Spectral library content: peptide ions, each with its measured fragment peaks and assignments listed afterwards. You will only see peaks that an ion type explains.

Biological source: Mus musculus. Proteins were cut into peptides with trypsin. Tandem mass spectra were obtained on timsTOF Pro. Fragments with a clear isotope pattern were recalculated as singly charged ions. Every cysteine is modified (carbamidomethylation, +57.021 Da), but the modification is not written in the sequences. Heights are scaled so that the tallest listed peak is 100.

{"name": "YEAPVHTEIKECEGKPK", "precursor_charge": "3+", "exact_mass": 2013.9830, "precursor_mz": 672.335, "data": {"244.16": [4, "y2"], "265.12": [12, "a2"], "293.11": [17, "b2"], "405.22": [2, "internal APVH"], "429.28": [4, "y4"], "475.19": [1, "internal CEGK"], "544.79": [3, "y9++"], "558.32": [4, "y5"], "564.28": [3, "internal PVHTE"], "659.84": [6, "y11++"], "677.36": [4, "internal PVHTEI"], "697.33": [3, "b6"], "829.38": [4, "y7-H2O"], "847.40": [14, "y7"], "909.41": [2, "b8-H2O"], "975.49": [12, "y8"], "1040.51": [4, "b9"], "1088.58": [4, "y9"], "1168.60": [2, "b10"], "1217.62": [4, "y10"], "1300.65": [1, "y11-H2O"], "1318.67": [4, "y11"], "1437.71": [13, "y12-H2O"], "1455.72": [33, "y12"], "1536.78": [3, "y13-H2O"], "1554.79": [10, "y13"], "1586.72": [2, "b13"], "1633.84": [16, "y14-H2O"], "1651.85": [85, "y14"], "1704.87": [17, "y15-H2O"], "1722.88": [100, "y15"], "1771.83": [9, "b15"], "1833.92": [16, "y16-H2O"], "1851.93": [33, "y16"], "2014.99": [67, "precursor"]}}
Posterior probability: 0.99

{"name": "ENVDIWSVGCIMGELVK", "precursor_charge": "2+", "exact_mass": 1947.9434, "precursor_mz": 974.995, "data": {"244.09": [9, "b2"], "440.18": [25, "b4-H2O"], "441.16": [11, "b4-NH3"], "458.19": [29, "b4"], "543.28": [23, "a5"], "545.33": [10, "y5"], "553.27": [18, "b5-H2O"], "571.27": [12, "b5"], "676.36": [13, "y6"], "739.35": [15, "b6-H2O"], "740.33": [19, "b6-NH3"], "757.35": [24, "b6"], "789.44": [14, "y7"], "925.43": [18, "b8-H2O"], "926.41": [16, "b8-NH3"], "1006.50": [100, "y9"], "1192.59": [16, "y11"], "1378.68": [18, "y12"]}}
Posterior probability: 0.90